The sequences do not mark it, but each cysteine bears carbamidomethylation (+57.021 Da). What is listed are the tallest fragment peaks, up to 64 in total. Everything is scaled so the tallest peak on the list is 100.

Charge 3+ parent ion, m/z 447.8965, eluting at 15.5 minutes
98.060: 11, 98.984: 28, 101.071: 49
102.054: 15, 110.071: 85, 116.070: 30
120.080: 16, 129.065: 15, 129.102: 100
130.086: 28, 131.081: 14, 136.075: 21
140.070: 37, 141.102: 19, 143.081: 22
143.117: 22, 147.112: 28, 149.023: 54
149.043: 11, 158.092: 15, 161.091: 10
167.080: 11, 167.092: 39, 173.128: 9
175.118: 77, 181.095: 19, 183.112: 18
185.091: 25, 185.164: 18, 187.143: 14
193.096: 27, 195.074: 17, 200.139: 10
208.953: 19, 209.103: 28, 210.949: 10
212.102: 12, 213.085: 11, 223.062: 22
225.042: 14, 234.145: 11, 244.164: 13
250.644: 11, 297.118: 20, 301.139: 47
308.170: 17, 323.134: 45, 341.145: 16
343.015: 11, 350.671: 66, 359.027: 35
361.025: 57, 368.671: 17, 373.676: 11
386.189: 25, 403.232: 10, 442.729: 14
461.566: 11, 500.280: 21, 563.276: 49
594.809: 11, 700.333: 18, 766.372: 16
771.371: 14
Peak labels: {"147.112": "y1", "234.145": "y2", "161.091": "y3^2+", "563.276": "y6", "700.333": "y7", "350.671": "y7^2+", "771.371": "y8", "386.189": "y8^2+", "442.729": "y9^2+", "129.102": "y1-H2O", "130.086": "y1-NH3", "213.085": "b2-H2O", "341.145": "b3-H2O", "102.054": "a1", "101.071": "Q immonium", "110.071": "H immonium"}
Peptide candidates:
1. ETQVIAHGQGSSK 0.99
Formula: C55H92N18O21 | Precursor error: -0.6 ppm | Matched intensity: 34% | Bonds covered: 7 of 12 | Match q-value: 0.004 | Observed mass: 1340.668 Da | Termini: one end was not made by the enzyme

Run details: The digestion used trypsin. Fragmentation method: HCD.